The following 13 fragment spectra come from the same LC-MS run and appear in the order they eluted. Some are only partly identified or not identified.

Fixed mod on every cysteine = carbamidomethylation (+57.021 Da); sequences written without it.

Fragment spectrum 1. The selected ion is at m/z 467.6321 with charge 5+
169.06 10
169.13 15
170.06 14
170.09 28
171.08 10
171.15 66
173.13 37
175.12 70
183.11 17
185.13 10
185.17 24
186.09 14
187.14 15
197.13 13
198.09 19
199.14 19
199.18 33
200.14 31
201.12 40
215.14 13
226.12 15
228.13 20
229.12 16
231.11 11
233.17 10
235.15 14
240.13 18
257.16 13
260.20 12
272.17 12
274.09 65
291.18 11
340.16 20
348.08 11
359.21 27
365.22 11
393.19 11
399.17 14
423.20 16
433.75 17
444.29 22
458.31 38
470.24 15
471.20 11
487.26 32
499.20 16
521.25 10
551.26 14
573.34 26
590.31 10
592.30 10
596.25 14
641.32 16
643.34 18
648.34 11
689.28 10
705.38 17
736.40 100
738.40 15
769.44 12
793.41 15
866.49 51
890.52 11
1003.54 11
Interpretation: TTHMMSINMGPQHPSTHGVLR selected as M+2
Certainty: 0.98
Neutral mass: 2333.124 Da (M+2 peak)
Fragment annotation:
| m/z | ion |
|---|---|
| 175.12 | y1 |
| 444.29 | y4 |
| 291.18 | y5^2 |
| 228.13 | y6^3 |
| 769.44 | y7 |
| 866.49 | y8 |
| 433.75 | y8^2 |
| 1003.54 | y9 |
| 643.34 | y12^2 |
| 340.16 | b3 |
| 471.20 | b4 |
| 689.28 | b6 |
| 423.20 | int(HPST) |

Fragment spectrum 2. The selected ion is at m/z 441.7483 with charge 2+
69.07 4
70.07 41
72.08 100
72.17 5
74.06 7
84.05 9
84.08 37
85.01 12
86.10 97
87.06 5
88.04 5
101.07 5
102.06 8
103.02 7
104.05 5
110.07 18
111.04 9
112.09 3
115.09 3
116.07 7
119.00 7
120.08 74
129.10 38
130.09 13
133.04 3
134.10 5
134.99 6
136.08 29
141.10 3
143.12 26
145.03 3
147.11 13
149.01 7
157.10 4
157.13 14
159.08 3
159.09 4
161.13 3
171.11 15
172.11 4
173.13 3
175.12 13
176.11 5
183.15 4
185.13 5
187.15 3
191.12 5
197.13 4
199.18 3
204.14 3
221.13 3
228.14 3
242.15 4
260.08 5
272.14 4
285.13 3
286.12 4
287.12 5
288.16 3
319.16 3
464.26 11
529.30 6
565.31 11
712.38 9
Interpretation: not identified
Neutral mass: 881.482 Da

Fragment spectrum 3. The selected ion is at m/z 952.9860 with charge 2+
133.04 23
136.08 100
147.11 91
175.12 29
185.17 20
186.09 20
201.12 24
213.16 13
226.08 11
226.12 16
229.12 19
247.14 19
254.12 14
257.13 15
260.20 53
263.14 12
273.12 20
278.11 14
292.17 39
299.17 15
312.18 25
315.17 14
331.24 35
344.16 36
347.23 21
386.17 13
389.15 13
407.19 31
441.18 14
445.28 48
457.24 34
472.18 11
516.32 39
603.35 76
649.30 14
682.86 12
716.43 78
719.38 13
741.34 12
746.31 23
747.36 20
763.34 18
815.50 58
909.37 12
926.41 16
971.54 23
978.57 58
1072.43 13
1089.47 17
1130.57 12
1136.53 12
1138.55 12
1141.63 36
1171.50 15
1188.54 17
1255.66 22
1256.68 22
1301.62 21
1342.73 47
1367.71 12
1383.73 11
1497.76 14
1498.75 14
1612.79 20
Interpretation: YKDNQNYYVLSANALK selected as M+1
Certainty: 0.99
Neutral mass: 1903.957 Da (M+1 peak)
Fragment annotation:
| m/z | ion |
|---|---|
| 147.11 | y1 |
| 260.20 | y2 |
| 331.24 | y3 |
| 445.28 | y4 |
| 516.32 | y5 |
| 603.35 | y6 |
| 716.43 | y7 |
| 815.50 | y8 |
| 978.57 | y9 |
| 1141.63 | y10 |
| 1383.73 | y12 |
| 1497.76 | y13 |
| 1612.79 | y14 |
| 292.17 | b2 |
| 407.19 | b3 |
| 649.30 | b5 |
| 763.34 | b6 |
| 926.41 | b7 |
| 1089.47 | b8 |
| 1188.54 | b9 |
| 1301.62 | b10 |
| 746.31 | b6-NH3 |
| 909.37 | b7-NH3 |
| 1072.43 | b8-NH3 |
| 1171.50 | b9-NH3 |
| 185.17 | int(VL-CO) |
| 186.09 | int(AN) |
| 201.12 | int(LS) |
| 213.16 | int(VL) |
| 257.13 | int(ANA) |
| 263.14 | int(YV) |
| 273.12 | int(SAN) |
| 278.11 | int(NY) |
| 299.17 | int(NAL) |
| 344.16 | int(SANA) |
| 441.18 | int(NYY) |
| 472.18 | int(DNQN) |
| 136.08 | Y immonium |

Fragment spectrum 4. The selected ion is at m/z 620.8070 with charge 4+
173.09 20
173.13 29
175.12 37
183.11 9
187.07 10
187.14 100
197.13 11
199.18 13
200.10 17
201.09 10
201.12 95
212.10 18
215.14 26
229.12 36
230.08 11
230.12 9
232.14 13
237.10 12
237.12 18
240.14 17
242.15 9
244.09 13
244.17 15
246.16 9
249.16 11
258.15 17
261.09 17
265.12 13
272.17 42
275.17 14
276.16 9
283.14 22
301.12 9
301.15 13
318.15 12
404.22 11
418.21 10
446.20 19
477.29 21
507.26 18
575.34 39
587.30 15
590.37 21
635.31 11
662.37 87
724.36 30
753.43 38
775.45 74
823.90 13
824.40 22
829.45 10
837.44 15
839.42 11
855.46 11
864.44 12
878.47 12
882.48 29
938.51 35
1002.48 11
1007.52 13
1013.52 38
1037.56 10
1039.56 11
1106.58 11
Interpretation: KGGELEQLKNDAMYNHEFVEK selected as M+1
Certainty: 0.25
Lower-ranked matches: anything else, probability 0.75
Neutral mass: 2479.199 Da (M+1 peak)
Fragment annotation:
| m/z | ion |
|---|---|
| 276.16 | y2 |
| 855.46 | b8 |
| 258.15 | y2-H2O |
| 724.36 | b7-H2O |
| 837.44 | b8-H2O |

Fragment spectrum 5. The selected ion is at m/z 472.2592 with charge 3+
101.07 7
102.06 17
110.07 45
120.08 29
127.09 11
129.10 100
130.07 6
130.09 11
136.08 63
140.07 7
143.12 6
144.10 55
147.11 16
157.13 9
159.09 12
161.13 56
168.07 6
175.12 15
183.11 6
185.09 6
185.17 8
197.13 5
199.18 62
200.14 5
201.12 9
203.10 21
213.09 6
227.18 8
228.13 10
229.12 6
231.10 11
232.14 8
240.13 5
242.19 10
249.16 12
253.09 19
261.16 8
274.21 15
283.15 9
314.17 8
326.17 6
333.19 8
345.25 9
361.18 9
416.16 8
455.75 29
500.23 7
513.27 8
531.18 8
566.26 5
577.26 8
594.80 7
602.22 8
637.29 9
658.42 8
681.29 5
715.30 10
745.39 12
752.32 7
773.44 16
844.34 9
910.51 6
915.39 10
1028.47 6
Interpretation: no confident match
Neutral mass: 1413.756 Da

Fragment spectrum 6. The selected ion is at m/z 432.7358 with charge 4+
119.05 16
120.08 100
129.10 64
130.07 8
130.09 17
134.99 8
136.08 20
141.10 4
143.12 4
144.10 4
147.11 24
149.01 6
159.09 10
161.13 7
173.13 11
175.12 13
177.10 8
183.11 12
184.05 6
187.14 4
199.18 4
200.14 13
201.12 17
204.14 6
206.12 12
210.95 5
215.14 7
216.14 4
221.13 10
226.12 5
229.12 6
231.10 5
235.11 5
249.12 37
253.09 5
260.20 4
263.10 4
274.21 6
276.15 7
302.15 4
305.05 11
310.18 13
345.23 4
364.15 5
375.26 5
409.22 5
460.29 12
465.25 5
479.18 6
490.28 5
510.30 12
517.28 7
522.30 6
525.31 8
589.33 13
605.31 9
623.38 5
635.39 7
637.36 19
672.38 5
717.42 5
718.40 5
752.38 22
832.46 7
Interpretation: SKWVFTFDKE(me)AVTR
Certainty: 0.20
Lower-ranked matches: SKWVFTFDKEAVTR(me), probability 0.05; anything else, probability 0.75
Neutral mass: 1726.914 Da
Fragment annotation (top candidate):
| m/z | ion |
|---|---|
| 175.12 | y1 |
| 589.33 | y5 |
| 717.42 | y6 |
| 832.46 | y7 |
| 216.14 | b2 |
| 364.15 | int(TFD) |
| 120.08 | F immonium |
| 159.09 | W immonium |

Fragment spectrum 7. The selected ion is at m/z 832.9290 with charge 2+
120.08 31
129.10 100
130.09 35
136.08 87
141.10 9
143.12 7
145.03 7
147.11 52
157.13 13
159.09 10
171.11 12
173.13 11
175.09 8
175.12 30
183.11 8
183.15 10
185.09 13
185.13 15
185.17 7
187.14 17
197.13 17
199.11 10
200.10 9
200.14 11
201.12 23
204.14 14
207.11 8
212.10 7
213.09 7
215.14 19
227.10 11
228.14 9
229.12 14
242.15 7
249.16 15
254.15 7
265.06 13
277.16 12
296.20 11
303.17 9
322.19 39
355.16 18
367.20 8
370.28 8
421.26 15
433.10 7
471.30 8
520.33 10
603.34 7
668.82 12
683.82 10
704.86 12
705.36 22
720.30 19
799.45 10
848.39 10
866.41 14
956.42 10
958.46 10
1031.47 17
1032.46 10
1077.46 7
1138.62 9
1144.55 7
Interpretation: LAHVVLPTSCYFEK selected as M+1
Certainty: 0.60
Lower-ranked matches: anything else, probability 0.40
Neutral mass: 1663.843 Da (M+1 peak)
Fragment annotation:
| m/z | ion |
|---|---|
| 147.11 | y1 |
| 1031.47 | y8 |
| 1144.55 | y9 |
| 185.13 | b2 |
| 322.19 | b3 |
| 421.26 | b4 |
| 520.33 | b5 |
| 129.10 | y1-H2O |
| 130.09 | y1-NH3 |
| 157.13 | a2 |
| 120.08 | F immonium |
| 136.08 | Y immonium |

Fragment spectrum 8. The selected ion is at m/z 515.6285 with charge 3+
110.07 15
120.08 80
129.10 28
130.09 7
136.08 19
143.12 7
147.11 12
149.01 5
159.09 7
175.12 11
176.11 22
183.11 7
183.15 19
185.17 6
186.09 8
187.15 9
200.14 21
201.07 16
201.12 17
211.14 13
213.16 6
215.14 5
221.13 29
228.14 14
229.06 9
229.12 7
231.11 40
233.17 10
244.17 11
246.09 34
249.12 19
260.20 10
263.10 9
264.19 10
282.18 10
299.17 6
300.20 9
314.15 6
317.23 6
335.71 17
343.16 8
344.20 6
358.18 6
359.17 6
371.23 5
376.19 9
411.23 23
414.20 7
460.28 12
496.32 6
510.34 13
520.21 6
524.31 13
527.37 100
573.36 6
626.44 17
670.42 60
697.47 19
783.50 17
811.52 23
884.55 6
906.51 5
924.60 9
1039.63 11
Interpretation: MNLFDLNAVPIK(me)R
Certainty: 0.85
Lower-ranked matches: anything else, probability 0.15
Precursor error: +5.9 ppm; Neutral mass: 1543.864 Da
Fragment annotation:
| m/z | ion |
|---|---|
| 175.12 | y1 |
| 317.23 | y2 |
| 527.37 | y4 |
| 264.19 | y4^2 |
| 626.44 | y5 |
| 697.47 | y6 |
| 811.52 | y7 |
| 924.60 | y8 |
| 1039.63 | y9 |
| 246.09 | b2 |
| 359.17 | b3 |
| 300.20 | y2-NH3 |
| 510.34 | y4-NH3 |
| 229.06 | b2-NH3 |
| 299.17 | int(LNA) |
| 343.16 | int(DLN) |
| 376.19 | int(LFD) |
| 414.20 | int(DLNA) |
| 120.08 | F immonium |

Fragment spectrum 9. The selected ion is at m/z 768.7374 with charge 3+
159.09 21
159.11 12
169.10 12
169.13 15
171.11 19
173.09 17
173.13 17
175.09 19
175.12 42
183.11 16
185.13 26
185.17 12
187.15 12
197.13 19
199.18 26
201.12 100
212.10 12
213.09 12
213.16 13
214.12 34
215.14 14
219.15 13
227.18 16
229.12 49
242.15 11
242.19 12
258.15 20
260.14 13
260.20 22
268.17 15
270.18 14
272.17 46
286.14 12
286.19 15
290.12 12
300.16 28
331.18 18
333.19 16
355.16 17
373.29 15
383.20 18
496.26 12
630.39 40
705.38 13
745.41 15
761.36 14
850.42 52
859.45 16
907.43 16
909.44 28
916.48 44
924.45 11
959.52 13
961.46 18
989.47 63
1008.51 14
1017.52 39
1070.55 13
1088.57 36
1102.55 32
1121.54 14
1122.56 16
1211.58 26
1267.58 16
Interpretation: MKETVGDIDILATGNDGAEIIK selected as M+1
Certainty: 0.99
Neutral mass: 2303.190 Da (M+1 peak)
Fragment annotation:
| m/z | ion |
|---|---|
| 260.20 | y2 |
| 373.29 | y3 |
| 187.15 | y3^2 |
| 630.39 | y6 |
| 745.41 | y7 |
| 859.45 | y8 |
| 916.48 | y9 |
| 1017.52 | y10 |
| 1088.57 | y11 |
| 260.14 | b2 |
| 761.36 | b7 |
| 989.47 | b9 |
| 1102.55 | b10 |
| 242.19 | y2-H2O |
| 1070.55 | y11-H2O |
| 258.15 | int(TVG) |
| 286.14 | int(GDI) |

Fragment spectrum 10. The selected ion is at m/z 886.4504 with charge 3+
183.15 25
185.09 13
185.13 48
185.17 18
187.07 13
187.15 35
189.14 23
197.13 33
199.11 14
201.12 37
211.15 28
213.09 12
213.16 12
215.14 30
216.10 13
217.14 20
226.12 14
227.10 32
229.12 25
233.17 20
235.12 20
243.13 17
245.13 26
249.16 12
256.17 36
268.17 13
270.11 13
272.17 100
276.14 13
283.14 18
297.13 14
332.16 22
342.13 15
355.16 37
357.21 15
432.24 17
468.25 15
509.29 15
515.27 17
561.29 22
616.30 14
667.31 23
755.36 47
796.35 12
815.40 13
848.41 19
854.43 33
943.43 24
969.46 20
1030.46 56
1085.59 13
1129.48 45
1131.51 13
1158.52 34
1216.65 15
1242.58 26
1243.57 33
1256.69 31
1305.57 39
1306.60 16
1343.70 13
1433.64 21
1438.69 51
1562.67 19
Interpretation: IAALTGDKLMAMPVICDVGHEAWR selected as M+3
Certainty: 0.90
Neutral mass: 2656.329 Da (M+3 peak)
Fragment annotation:
| m/z | ion |
|---|---|
| 432.24 | y3 |
| 561.29 | y4 |
| 755.36 | y6 |
| 854.43 | y7 |
| 969.46 | y8 |
| 1129.48 | y9 |
| 1242.58 | y10 |
| 1438.69 | y12 |
| 185.13 | b2 |
| 256.17 | b3 |
| 1085.59 | b11 |
| 1216.65 | b12 |
| 357.21 | int(DKL) |

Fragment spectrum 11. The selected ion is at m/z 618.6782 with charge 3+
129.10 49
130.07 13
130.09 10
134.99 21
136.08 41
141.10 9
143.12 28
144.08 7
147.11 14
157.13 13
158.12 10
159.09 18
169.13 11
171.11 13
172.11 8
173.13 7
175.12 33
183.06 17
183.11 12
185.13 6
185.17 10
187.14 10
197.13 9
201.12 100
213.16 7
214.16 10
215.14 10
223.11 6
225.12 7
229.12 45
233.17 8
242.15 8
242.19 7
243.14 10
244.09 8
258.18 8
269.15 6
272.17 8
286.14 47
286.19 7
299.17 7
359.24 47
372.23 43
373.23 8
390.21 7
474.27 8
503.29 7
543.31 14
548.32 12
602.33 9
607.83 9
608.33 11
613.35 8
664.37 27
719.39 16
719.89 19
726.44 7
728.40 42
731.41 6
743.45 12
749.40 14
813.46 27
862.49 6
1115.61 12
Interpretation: DLGIQLENIDIRD(me)LGR
Certainty: 0.45
Lower-ranked matches: DLGIQLENIDIR(me)DLGR, probability 0.35; DLGIQLENIDIRDLGR(me), probability 0.05; anything else, probability 0.15
Neutral mass: 1853.013 Da
Fragment annotation (top candidate):
| m/z | ion |
|---|---|
| 175.12 | y1 |
| 474.27 | y4 |
| 743.45 | y6 |
| 372.23 | y6^2 |
| 543.31 | y9^2 |
| 607.83 | y10^2 |
| 664.37 | y11^2 |
| 728.40 | y12^2 |
| 813.46 | y14^2 |
| 229.12 | b2 |
| 286.14 | b3 |
| 613.35 | y5-NH3 |
| 719.39 | y12-H2O^2 |
| 719.89 | y12-NH3^2 |
| 201.12 | a2 |
| 143.12 | int(LG-CO) |
| 171.11 | int(LG) |
| 214.16 | int(IQ-CO) |
| 215.14 | int(LE-CO) |
| 225.12 | int(LE-H2O) |
| 242.15 | int(IQ) |
| 243.14 | int(LE) |
| 244.09 | int(EN) |
| 608.33 | y10^2 13C |

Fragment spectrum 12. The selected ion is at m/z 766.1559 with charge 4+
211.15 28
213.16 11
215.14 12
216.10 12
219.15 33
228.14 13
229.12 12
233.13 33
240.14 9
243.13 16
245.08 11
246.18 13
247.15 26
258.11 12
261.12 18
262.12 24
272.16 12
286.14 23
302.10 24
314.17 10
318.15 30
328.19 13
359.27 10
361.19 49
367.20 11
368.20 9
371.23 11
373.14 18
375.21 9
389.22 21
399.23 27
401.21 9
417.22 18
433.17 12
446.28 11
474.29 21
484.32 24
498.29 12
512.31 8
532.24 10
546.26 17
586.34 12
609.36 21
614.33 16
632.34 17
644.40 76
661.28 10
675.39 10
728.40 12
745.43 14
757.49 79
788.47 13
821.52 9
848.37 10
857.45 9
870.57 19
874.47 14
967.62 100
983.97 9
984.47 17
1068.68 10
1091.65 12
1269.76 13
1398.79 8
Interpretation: VFNISALEAGEDPYGVESNTPIIGLDLVK selected as M+1
Certainty: 0.99
Neutral mass: 3060.594 Da (M+1 peak)
Fragment annotation:
| m/z | ion |
|---|---|
| 246.18 | y2 |
| 359.27 | y3 |
| 474.29 | y4 |
| 644.40 | y6 |
| 757.49 | y7 |
| 870.57 | y8 |
| 967.62 | y9 |
| 484.32 | y9^2 |
| 1068.68 | y10 |
| 1269.76 | y12 |
| 1398.79 | y13 |
| 247.15 | b2 |
| 361.19 | b3 |
| 632.34 | b6 |
| 745.43 | b7 |
| 874.47 | b8 |
| 614.33 | b6-H2O |
| 728.40 | b7-NH3 |
| 857.45 | b8-NH3 |
| 219.15 | a2 |
| 211.15 | int(PI) |
| 213.16 | int(LV) |
| 215.14 | int(LE-CO) |
| 216.10 | int(NT) |
| 228.14 | int(NI) |
| 229.12 | int(VE) |
| 233.13 | int(PY-CO) |
| 243.13 | int(LE) |
| 245.08 | int(ED) |
| 258.11 | int(EAG) |
| 261.12 | int(PY) |
| 262.12 | int(FN) |
| 272.16 | int(ISA) |
| 286.14 | int(GVE) |
| 302.10 | int(GED) |
| 314.17 | int(ALE) |
| 318.15 | int(PYG) |
| 328.19 | int(DLV) |
| 373.14 | int(AGED) |
| 375.21 | int(FNI) |
| 399.23 | int(IGLD) |
| 401.21 | int(SALE) |
| 417.22 | int(PYGV) |
| 433.17 | int(DPYG) |
| 546.26 | int(PYGVE) |
| 609.36 | int(PIIGLD) |

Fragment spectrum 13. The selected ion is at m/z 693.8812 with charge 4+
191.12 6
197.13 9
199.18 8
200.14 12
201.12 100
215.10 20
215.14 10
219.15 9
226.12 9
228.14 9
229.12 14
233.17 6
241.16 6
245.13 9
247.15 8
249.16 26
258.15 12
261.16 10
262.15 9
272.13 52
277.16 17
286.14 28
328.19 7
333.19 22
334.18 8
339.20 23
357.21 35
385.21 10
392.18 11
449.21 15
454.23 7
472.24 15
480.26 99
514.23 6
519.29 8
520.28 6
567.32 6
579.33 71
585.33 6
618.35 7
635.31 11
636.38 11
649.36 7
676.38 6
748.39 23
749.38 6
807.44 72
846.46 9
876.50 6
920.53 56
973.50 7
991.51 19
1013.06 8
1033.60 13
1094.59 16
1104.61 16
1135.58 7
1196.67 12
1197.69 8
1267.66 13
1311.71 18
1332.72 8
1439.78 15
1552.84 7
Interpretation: TVVDGIYIDDKIKDYIIDIVFASR selected as M+1
Certainty: 0.99
Neutral mass: 2771.496 Da (M+1 peak)
Fragment annotation:
| m/z | ion |
|---|---|
| 262.15 | y2 |
| 333.19 | y3 |
| 480.26 | y4 |
| 579.33 | y5 |
| 807.44 | y7 |
| 920.53 | y8 |
| 1033.60 | y9 |
| 1196.67 | y10 |
| 1311.71 | y11 |
| 1439.78 | y12 |
| 201.12 | b2 |
| 472.24 | b5 |
| 585.33 | b6 |
| 748.39 | b7 |
| 1332.72 | b12 |
| 245.13 | y2-NH3 |
| 454.23 | b5-H2O |
| 567.32 | b6-H2O |
| 215.10 | int(VD) |
| 219.15 | int(VF-CO) |
| 229.12 | int(ID) |
| 247.15 | int(VF) |
| 249.16 | int(IY-CO) |
| 272.13 | int(VDG) |
| 277.16 | int(IY) |
| 286.14 | int(DGI) |
| 328.19 | int(DIV) |
| 334.18 | int(GIY) |
| 357.21 | int(DKI) |
| 385.21 | int(VDGI) |
| 392.18 | int(YID) |
| 449.21 | int(DGIY) |
| 520.28 | int(IKDY) |

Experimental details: The study's record names Candidatus Kuenenia stuttgartensis and Candidatus Brocadia sapporoensis. Recorded for this sample: material: enrichment culture biomass. The peptides result from digestion with trypsin. The instrument in this experiment was Q Exactive; ions were fragmented by HCD.